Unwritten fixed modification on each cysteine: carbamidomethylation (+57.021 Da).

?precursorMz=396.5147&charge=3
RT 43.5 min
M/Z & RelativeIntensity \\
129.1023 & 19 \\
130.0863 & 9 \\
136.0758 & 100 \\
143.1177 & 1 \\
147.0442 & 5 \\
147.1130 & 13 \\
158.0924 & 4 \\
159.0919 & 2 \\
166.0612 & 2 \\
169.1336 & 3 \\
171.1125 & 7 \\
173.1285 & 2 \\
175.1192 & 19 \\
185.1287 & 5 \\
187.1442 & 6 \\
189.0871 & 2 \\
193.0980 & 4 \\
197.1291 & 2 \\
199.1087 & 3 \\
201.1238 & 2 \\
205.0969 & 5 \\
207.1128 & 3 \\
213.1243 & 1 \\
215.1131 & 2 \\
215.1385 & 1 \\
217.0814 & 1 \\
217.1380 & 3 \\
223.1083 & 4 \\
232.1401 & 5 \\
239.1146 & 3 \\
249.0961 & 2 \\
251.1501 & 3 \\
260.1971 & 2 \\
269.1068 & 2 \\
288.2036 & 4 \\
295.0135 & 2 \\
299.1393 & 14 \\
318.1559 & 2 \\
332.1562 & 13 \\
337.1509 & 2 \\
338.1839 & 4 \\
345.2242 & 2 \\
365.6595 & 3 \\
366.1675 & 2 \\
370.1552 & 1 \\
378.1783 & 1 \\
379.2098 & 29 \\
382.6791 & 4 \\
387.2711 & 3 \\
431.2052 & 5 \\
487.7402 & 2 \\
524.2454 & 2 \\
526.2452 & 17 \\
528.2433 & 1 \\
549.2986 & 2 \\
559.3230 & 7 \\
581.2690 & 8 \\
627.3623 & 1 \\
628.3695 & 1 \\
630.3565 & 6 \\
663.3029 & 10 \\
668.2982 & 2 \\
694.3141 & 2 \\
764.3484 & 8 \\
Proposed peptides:
1. YYPTHMYGR [secure]
Modifications: none
Chemical formula: C55H74N14O14S
Backbone bonds with an ion: 6 of 8
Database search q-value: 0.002
Residues the ladder does not order: M6-Y7
Fragment matches:
136.08: imm. Y
158.09: y1-17
171.11: int(PT-28)
175.12: y1
199.11: int(PT)
215.11: y2-17
232.14: y2
239.11: int(TH)
269.11: int(HM)
299.14: a2
332.16: y5^2+
370.16: int(THM)
378.18: y3-17
382.68: y6^2+
431.21: y7^2+
526.25: y4
663.30: y5
764.35: y6

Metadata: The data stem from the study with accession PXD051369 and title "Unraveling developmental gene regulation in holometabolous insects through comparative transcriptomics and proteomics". The sample originates from Bombyx mori. Peptides were generated by digestion with trypsin. Note that the data were acquired on Orbitrap Exploris 480 with HCD fragmentation.